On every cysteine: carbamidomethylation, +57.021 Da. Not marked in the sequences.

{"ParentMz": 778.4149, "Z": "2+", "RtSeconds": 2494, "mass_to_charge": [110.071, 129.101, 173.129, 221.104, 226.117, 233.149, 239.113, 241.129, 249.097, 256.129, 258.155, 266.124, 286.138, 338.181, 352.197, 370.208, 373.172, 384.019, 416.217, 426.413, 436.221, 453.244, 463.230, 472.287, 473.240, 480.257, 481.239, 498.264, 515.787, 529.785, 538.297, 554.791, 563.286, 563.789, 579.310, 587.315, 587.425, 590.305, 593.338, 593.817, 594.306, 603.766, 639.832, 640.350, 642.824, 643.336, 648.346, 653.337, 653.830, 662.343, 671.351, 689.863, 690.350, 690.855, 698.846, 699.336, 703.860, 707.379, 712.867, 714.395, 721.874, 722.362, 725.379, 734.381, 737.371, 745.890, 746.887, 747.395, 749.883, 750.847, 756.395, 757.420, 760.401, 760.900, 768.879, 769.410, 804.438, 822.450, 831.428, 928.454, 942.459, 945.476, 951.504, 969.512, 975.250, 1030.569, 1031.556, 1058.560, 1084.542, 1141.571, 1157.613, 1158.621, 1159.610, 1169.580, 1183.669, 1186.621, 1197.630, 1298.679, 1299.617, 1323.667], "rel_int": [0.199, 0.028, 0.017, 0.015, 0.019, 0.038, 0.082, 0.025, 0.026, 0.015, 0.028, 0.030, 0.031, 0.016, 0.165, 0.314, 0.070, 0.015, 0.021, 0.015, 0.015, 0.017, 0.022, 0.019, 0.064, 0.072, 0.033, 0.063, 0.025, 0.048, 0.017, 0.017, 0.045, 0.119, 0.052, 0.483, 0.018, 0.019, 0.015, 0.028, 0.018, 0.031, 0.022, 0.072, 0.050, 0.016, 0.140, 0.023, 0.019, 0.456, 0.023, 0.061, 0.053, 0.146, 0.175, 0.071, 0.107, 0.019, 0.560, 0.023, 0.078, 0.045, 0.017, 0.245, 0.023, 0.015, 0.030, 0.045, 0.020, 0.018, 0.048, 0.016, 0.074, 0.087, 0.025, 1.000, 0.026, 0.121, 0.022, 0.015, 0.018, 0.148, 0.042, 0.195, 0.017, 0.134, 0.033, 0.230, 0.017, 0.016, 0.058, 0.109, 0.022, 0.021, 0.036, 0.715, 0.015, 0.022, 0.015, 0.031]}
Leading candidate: TRTLDFPNIQHTL, probability 99%
Mods: none | Theoretical neutral mass: 1554.8154 Da | Precursor error: -0.1 ppm | Precursor neutral mass: 1554.815 Da | Residues whose order the peaks leave open: T1-R2
Identified fragments: {"y2 +TL": 233.149, "y3 +H": 370.208, "y4 +Q": 498.264, "y7 +PNI": 822.450, "y8 +F": 969.512, "y9 +D": 1084.542, "y10 +L": 1197.630, "y11 +T": 1298.679, "b2 +TR": 258.155, "b4 +TL": 472.287, "b5 +D": 587.315, "b6 +F": 734.381, "b7 +P": 831.428, "b7(2+)": 416.217, "b8 +N": 945.476, "b8(2+)": 473.240, "b9 +I": 1058.560, "b9(2+)": 529.785, "b10 +Q": 1186.621, "b10(2+)": 593.817, "b11 +H": 1323.667, "b11(2+)": 662.343, "b12(2+) +T": 712.867, "y3-H2O": 352.197, "y4-H2O": 480.257, "y4-NH3": 481.239, "y5-H2O": 593.338, "y6-H2O": 707.379, "y7-H2O": 804.438, "y8-H2O": 951.504, "y10-H2O(2+)": 590.305, "b2-NH3": 241.129, "b8-NH3": 928.454, "b10-NH3": 1169.580, "b11-H2O(2+)": 653.337, "b11-NH3(2+)": 653.830, "b12-H2O(2+)": 703.860, "a9": 1030.569, "a10": 1158.621, "p-H2O(2+)": 769.410, "internal-HT-H2O": 221.104, "internal-HT": 239.113, "internal-QH": 266.124, "internal-PNIQ": 453.244, "imm. H": 110.071}

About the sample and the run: Conditions of this sample: run type: standard. The fragments were produced by HCD. Sample: chemically synthesised peptides.